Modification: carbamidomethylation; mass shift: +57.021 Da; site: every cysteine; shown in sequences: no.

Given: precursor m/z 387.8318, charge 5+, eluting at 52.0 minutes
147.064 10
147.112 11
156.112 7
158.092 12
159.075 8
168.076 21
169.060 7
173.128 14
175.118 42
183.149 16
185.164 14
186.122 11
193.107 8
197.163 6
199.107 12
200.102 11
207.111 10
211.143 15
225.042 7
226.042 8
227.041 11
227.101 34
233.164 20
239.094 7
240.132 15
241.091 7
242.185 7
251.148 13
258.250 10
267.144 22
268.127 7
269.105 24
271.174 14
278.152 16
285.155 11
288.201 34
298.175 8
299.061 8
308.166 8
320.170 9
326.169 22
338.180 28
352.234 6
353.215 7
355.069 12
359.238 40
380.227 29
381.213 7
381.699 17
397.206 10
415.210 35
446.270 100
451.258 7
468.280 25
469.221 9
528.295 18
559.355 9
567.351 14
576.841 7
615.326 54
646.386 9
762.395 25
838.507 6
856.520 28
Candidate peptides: {"KLPEVAGAQGKPLSISALR": "very high"}
Modifications: none | Error: -4.5 ppm | Intensity explained: 38% | Backbone bonds with an ion: 10 of 18 | Source protein: Uncharacterized protein (NITMOv2_4475, A0A0K2GIZ3) | Species: Nitrospira moscoviensis | Precursor neutral mass: 1934.123 Da | Order taken from the database: K1-L2, P3-E4, A6-K11, P12-L13
Fragment ions:
147.064 10 n/a
147.112 11 n/a
156.112 7 n/a
158.092 12 y1-NH3
159.075 8 n/a
168.076 21 n/a
169.060 7 n/a
173.128 14 n/a
175.118 42 y1
183.149 16 n/a
185.164 14 n/a
186.122 11 n/a
193.107 8 n/a
197.163 6 n/a
199.107 12 n/a
200.102 11 internal AGA
207.111 10 n/a
211.143 15 n/a
225.042 7 n/a
226.042 8 n/a
227.041 11 n/a
227.101 34 n/a
233.164 20 n/a
239.094 7 n/a
240.132 15 n/a
241.091 7 n/a
242.185 7 b2
251.148 13 n/a
258.250 10 n/a
267.144 22 n/a
268.127 7 n/a
269.105 24 n/a
271.174 14 y2-NH3
278.152 16 n/a
285.155 11 n/a
288.201 34 y2
298.175 8 internal PLS
299.061 8 n/a
308.166 8 n/a
320.170 9 n/a
326.169 22 internal PEV
338.180 28 n/a
352.234 6 n/a
353.215 7 n/a
355.069 12 n/a
359.238 40 y3
380.227 29 n/a
381.213 7 n/a
381.699 17 n/a
397.206 10 internal PEVA
415.210 35 n/a
446.270 100 y4
451.258 7 b4-NH3
468.280 25 b4
469.221 9 n/a
528.295 18 n/a
559.355 9 y5
567.351 14 b5
576.841 7 y11-NH3++
615.326 54 n/a
646.386 9 y6
762.395 25 n/a
838.507 6 y8-H2O
856.520 28 y8
Another precursor seems to contribute: QGVLFSLHMK (3+, m/z 387.21): y1 at 147.112, y2 at 278.152, b3 at 285.155, y3 at 415.210, y4 at 528.295, y5 at 615.326, y6 at 762.395

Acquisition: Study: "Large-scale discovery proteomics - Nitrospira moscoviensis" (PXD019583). Organism: Nitrospira moscoviensis. Conditions of this sample: run type: fraction series; strain: M-1; genome: NZ_CP011801.1; material: cells; medium: NOB mineral salts medium with nitrite; setting: membrane bioreactor, steady state; extract: soluble protein fraction, high pH reversed-phase fractionated; fraction: high pH fraction 6. Proteins were digested with trypsin. Acquired on Q Exactive.